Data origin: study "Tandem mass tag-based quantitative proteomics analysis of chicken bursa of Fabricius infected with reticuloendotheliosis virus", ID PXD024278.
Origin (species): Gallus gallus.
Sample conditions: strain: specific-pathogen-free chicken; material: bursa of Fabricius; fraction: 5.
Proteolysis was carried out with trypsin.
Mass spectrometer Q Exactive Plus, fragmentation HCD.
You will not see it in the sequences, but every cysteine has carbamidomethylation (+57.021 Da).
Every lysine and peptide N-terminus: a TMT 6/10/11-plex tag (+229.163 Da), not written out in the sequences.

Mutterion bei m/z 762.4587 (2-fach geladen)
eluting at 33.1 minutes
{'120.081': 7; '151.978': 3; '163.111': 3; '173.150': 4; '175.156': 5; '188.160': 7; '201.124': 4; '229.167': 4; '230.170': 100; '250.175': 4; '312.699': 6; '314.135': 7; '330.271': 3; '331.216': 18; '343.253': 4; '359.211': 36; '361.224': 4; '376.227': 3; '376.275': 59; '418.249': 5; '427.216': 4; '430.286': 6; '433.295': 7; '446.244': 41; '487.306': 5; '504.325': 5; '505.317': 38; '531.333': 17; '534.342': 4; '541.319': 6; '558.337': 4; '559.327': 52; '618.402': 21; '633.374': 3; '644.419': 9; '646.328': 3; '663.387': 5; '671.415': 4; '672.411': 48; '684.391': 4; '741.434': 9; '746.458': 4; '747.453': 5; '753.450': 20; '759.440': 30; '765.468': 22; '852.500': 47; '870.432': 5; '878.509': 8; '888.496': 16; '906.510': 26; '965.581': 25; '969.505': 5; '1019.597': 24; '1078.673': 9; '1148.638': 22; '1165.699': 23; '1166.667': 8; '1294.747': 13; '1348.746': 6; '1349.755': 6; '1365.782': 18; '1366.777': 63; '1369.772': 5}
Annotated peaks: 376.275: y1 +K, 505.317: y2 +E, 618.402: y3 +I, 765.468: y4 +F, 852.500: y5 +S, 965.581: y6 +L, 1078.673: y7 +L, 1165.699: y8 +S, 359.211: b1 +E, 446.244: b2 +S, 559.327: b3 +L, 672.411: b4 +L, 759.440: b5 +S, 906.510: b6 +F, 1019.597: b7 +I, 1148.638: b8 +E, 487.306: y2-H2O, 747.453: y4-H2O, 541.319: b3-H2O, 741.434: b5-H2O, 888.496: b6-H2O, 331.216: a1, 418.249: a2, 531.333: a3, 644.419: a4, 753.450: p-H2O²⁺, 201.124: int SL, 120.081: immonium F, 230.170: cleaved tag
Top candidate: ESLLSFIEK
Confidence in the match: 0.99
Modified residues: only the fixed ones
Chemical formula: C65[13C]8H120N12[15N]2O20
Calculated monoisotopic mass: 1522.9012 Da
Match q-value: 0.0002
Protein match: Carboxypeptidase D (CPD, A0A8V1AK78)
Position in protein: 345-353
Observed mass: 1522.903 Da